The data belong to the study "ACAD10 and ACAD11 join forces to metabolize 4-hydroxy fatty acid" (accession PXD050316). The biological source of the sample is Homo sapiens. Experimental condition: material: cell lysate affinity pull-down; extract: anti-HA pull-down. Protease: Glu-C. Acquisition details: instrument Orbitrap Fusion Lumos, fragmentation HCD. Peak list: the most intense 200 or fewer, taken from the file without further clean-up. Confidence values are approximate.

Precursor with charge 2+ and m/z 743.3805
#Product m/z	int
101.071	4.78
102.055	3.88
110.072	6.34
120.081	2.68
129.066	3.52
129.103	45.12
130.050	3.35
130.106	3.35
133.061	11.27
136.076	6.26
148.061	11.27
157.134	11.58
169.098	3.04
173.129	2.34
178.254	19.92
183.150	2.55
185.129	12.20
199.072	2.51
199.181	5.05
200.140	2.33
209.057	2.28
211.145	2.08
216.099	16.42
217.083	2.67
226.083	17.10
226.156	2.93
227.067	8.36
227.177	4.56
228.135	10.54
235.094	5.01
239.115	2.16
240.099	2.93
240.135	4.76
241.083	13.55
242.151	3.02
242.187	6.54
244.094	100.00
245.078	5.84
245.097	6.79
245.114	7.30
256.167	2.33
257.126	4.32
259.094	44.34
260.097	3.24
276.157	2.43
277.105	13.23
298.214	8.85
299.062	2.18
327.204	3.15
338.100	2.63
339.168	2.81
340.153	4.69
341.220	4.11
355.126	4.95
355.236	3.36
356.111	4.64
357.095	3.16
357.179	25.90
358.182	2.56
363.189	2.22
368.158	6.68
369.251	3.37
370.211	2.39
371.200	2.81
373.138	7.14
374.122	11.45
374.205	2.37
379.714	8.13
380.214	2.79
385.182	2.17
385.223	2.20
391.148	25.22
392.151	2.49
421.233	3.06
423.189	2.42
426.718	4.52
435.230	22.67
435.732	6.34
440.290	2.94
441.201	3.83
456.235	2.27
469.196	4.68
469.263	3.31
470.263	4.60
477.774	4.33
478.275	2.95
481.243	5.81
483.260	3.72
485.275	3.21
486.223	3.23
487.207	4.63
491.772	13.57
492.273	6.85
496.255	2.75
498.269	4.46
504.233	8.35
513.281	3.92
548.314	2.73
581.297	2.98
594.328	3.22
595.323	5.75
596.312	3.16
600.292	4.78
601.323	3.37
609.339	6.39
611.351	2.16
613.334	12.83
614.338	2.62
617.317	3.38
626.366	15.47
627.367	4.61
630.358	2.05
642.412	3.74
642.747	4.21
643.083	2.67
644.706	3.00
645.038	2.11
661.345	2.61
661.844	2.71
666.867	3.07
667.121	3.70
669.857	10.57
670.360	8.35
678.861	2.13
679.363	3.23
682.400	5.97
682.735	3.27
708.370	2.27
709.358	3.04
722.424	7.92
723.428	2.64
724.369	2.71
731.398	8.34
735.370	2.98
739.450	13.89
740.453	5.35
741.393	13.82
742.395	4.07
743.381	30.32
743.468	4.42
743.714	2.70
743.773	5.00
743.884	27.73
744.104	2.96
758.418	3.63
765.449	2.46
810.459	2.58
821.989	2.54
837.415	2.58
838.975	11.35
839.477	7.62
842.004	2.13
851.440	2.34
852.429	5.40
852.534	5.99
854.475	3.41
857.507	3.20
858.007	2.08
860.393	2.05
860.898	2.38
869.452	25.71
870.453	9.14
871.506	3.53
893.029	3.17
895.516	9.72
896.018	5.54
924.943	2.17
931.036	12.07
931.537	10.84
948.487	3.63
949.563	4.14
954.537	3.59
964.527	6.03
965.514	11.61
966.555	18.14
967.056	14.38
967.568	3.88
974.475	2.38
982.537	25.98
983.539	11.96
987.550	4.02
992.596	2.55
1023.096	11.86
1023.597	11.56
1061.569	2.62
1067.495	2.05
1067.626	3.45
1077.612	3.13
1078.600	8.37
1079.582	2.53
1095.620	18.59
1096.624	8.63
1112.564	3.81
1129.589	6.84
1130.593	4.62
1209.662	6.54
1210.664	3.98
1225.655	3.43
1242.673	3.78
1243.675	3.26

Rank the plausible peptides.
#1 DQLKQQQLLNEE - 0.99

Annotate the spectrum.
- y1, 148.06
- y2, 277.11
- y3, 391.15
- y4, 504.23
- y5, 617.32
- y9, 1129.59
- y10, 1242.67
- b2, 244.09
- b3, 357.18
- b4, 485.28
- b5, 613.33
- b6, 741.39
- b6++, 371.20
- b7, 869.45
- b7++, 435.23
- b8, 982.54
- b8++, 491.77
- b9, 1095.62
- b9++, 548.31
- b10, 1209.66
- b11++, 669.86
- y1-H2O, 130.05
- y2-H2O, 259.09
- y3-H2O, 373.14
- y3-NH3, 374.12
- y4-H2O, 486.22
- y4-NH3, 487.21
- y5-NH3, 600.29
- y9-NH3, 1112.56
- y10-NH3, 1225.66
- b2-H2O, 226.08
- b2-NH3, 227.07
- b3-H2O, 339.17
- b3-NH3, 340.15
- b5-H2O, 595.32
- b5-NH3, 596.31
- b6-NH3, 724.37
- b7-H2O, 851.44
- b7-NH3, 852.43
- b7-NH3++, 426.72
- b8-H2O, 964.53
- b8-NH3, 965.51
- b8-NH3++, 483.26
- b9-H2O, 1077.61
- b9-NH3, 1078.60
- b11-NH3++, 661.35
- a2, 216.10
- a8, 954.54
- a9, 1067.63
- p++, 743.38
- internal LL-CO, 199.18
- internal LN-CO, 200.14
- internal LL, 227.18
- internal LN, 228.14
- internal QL, 242.15
- internal LK, 242.19
- internal QQ, 257.13
- internal LLN, 341.22
- internal QLL, 355.24
- internal QQL, 370.21
- internal QQQ, 385.18
- internal KQQ, 385.22
- internal LLNE, 470.26
- internal QQQL, 498.27
- internal KQQQ, 513.28
- immonium Q, 101.07
- immonium E, 102.06
- b2 iso1, 245.10
- y2-H2O iso1, 260.10
- b3 iso1, 358.18
- y3 iso1, 392.15
- b7++ iso1, 435.73
- b8++ iso1, 492.27
- b5 iso1, 614.34
- b11-NH3++ iso1, 661.84
- b11++ iso1, 670.36
- b6 iso1, 742.40
- b7 iso1, 870.45
- b8 iso1, 983.54
- b9 iso1, 1096.62
- y9 iso1, 1130.59
- b10 iso1, 1210.66
- y10 iso1, 1243.68

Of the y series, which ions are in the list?
y1, y2, y3, y4, y5, y9 and y10.

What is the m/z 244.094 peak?
The ion at m/z 244.094 is b2, corresponding to the first 2 residues (DQ), charge 1+.

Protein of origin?
ATPase family AAA domain-containing protein 3A (ATAD3A, Q9NVI7), residues 143 to 154; the same sequence is also encoded elsewhere (other genes: 1).

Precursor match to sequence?
Since the calculated m/z is 743.3808, the error works out to -0.4 ppm.